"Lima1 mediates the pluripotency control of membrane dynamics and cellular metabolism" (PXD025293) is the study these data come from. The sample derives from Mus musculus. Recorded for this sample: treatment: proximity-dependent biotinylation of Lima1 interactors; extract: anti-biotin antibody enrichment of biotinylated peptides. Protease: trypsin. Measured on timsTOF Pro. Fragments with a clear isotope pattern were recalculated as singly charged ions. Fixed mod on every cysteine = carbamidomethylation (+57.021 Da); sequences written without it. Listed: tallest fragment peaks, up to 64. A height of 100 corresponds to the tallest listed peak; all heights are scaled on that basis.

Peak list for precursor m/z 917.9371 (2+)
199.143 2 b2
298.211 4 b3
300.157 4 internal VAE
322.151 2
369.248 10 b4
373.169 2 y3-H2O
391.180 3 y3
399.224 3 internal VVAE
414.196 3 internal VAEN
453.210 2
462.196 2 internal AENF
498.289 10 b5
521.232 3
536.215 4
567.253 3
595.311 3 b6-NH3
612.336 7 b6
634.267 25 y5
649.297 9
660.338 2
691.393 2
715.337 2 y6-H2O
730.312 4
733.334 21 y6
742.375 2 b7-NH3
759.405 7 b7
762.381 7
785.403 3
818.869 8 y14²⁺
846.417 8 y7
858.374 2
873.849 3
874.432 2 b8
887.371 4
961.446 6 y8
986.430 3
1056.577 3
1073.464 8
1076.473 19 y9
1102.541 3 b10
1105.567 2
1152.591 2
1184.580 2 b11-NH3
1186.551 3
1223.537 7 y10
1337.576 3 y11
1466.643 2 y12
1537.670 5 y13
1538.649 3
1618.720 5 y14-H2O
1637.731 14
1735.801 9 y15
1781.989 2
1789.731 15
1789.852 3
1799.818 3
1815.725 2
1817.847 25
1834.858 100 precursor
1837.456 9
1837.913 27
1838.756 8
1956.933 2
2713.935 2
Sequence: VVVAENFDDIVNEEDK
ID confidence: near certain
Mods: none
Mass error: -2.0 ppm
Backbone bonds with an ion: 12 of 15
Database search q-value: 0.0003
From protein: Protein disulfide-isomerase A3 (Pdia3, P27773)
Protein positions: 380-395
Species: Mus musculus
Precursor neutral mass: 1833.860 Da
Order not fixed by the main ion series: N12-E13, E14-K16